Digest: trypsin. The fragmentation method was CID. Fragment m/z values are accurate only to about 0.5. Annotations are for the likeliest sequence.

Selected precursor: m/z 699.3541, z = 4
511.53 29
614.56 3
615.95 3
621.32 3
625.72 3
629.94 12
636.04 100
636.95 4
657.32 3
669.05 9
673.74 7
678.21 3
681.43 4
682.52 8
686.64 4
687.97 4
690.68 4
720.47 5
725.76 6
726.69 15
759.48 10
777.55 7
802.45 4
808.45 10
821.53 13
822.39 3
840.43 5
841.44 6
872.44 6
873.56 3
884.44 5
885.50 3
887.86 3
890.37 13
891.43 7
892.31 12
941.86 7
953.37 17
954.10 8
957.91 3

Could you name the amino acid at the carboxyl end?
Arginine, R.

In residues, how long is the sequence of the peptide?
Residue count: 27.

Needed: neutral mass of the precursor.
Multiplying (m/z − 1.00728) by 4 gives a neutral mass of 2793.387 Da.

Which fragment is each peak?
511.53 = y10++, 669.05 = y13++, 726.69 = y14++, 953.37 = y18++, 636.04 = y18+++, 808.45 = y23+++, 621.32 = b6, 720.47 = b7, 777.55 = b8, 890.37 = b9, 759.48 = b8-H2O or y22+++, 891.43 = b9 isotope

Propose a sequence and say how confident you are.
SGEVFTVGIPQDLDSLDPHIAQAAGTR 0.99

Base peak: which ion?
m/z 636.04: y18+++, the last 18 residues (PQDLDSLDPHIAQAAGTR), charge 3+.

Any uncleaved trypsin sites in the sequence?
No missed sites.